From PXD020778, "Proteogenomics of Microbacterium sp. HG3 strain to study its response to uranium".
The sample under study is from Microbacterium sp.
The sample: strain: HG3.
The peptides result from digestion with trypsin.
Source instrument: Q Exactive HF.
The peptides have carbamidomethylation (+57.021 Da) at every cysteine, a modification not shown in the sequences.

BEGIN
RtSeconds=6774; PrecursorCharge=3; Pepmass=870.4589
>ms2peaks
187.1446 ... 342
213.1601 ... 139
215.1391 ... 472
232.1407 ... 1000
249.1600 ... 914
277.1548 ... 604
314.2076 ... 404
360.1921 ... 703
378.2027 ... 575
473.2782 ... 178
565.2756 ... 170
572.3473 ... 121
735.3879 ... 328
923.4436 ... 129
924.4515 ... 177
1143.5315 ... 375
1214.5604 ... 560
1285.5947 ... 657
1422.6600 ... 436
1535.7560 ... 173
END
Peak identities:
y2	232.1407
y5	565.2756
y7	735.3879
y9	923.4436
y11	1143.5315
y12	1214.5604
y13	1285.5947
y14	1422.6600
y15	1535.7560
b2	277.1548
b3	378.2027
b3-H2O	360.1921
b4-H2O	473.2782
b5-H2O	572.3473
a2	249.1600
int(TL-CO)	187.1446
int(LV)	213.1601
int(TL)	215.1391
int(TLV)	314.2076
Proposed sequence: LYTLVLGSQVLHAAGYGMGLAFDGR
Conf.: strong, 90%
Other possibilities: none found
Modifications: none; Elemental formula: C119H185N31O33S; Calculated monoisotopic mass: 2608.3472 Da; Mass error: +2.9 ppm; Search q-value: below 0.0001; Observed mass: 2608.355 Da; Residues whose order the peaks leave open: L1-Y2, L4-V10, G15-Y16, G17-M18, G19-L20, A21-D23, G24-R25